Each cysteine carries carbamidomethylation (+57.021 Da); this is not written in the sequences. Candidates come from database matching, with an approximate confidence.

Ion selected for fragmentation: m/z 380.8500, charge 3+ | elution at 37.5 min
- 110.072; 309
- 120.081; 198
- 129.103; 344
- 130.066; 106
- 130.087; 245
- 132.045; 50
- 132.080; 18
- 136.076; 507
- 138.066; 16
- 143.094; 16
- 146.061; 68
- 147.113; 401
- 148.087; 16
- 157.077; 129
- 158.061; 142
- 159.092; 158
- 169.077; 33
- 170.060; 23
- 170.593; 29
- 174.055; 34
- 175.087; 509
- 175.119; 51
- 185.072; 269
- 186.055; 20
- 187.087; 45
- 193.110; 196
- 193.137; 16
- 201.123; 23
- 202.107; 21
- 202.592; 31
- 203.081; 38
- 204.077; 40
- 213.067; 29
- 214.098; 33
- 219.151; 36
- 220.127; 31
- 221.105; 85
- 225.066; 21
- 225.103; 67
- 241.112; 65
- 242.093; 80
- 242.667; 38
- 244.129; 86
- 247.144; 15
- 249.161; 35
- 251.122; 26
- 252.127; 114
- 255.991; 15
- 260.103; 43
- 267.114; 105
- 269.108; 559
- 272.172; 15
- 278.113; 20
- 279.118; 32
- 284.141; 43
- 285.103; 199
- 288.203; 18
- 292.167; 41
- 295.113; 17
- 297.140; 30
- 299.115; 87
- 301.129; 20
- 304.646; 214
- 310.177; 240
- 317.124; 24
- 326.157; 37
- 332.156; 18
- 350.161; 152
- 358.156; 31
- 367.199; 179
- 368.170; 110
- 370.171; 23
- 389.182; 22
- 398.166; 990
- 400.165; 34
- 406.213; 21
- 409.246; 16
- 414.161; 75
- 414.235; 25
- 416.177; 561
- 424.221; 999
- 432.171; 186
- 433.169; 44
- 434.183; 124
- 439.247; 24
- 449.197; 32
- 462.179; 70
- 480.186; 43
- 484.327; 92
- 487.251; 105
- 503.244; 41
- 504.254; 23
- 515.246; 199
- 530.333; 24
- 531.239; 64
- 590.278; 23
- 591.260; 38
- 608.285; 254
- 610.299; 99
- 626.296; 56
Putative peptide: HM(+15.99)FVWGGYK
Conf.: possible
Lower-ranked matches: HMFVW(+15.99)GGYK (possible)
Protein match: Kelch domain-containing protein 2 (KLHDC2, Q9Y2U9); Organism: Homo sapiens
Fragment ions for the first candidate: 110.07 (imm. H); 120.08 (imm. F); 129.10 (y1-18); 130.09 (y1-17); 136.08 (imm. Y); 147.11 (y1); 159.09 (imm. W); 219.15 (FV-28 internal); 221.11 (b2-64); 247.14 (FV internal); 278.11 (GGY internal); 285.10 (b2); 292.17 (y2-18); 295.11 (M(+15.99)F internal); 297.14 (y5-17^2+); 301.13 (WGG internal); 310.18 (y2); 350.16 (b5-18^2+); 367.20 (y3); 406.21 (y4-18); 414.16 (b3-18); 424.22 (y4); 432.17 (b3); 503.24 (a4); 531.24 (b4); 610.30 (y5)

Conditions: The material is from Homo sapiens. Proteins were cut into peptides with trypsin. Fragmentation method: HCD.